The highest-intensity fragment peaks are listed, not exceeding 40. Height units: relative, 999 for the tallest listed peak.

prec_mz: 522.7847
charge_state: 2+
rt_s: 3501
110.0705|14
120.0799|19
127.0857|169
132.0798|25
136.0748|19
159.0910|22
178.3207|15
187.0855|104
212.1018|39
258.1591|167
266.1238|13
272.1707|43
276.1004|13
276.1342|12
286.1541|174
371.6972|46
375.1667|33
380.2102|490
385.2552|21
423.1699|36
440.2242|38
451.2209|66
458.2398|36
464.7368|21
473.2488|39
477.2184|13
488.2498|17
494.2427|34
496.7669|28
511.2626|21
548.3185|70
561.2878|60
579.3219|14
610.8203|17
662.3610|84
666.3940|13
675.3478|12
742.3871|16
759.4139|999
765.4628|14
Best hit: VWPNYLPR (secure, 99%)
PTMs: none | Chemical formula: C51H73N13O11 | Calculated mass: 1043.5553 Da | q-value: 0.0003 | Order not fixed by the main ion series: P7-R8
What each peak is: {"immonium Y": 136.0748, "immonium W": 159.0910, "int(PN)": 212.1018, "a2": 258.1591, "y2": 272.1707, "b2": 286.1541, "y6-NH3 2+": 371.6972, "int(PNY)": 375.1667, "y6 2+": 380.2102, "y3": 385.2552, "y7-NH3 2+": 464.7368, "y7 2+": 473.2488, "int(PNYL)": 488.2498, "y4": 548.3185, "y5": 662.3610, "y6-NH3": 742.3871, "y6": 759.4139}

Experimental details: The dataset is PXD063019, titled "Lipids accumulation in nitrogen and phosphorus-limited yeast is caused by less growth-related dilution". Species in the dataset: Yarrowia lipolytica and Rhodotorula toruloides. Experimental condition: strain: IFO0880; material: cells; method: label-free data-dependent acquisition, Orbitrap Fusion Lumos. The digesting enzyme was trypsin. Tandem mass spectra were obtained by HCD.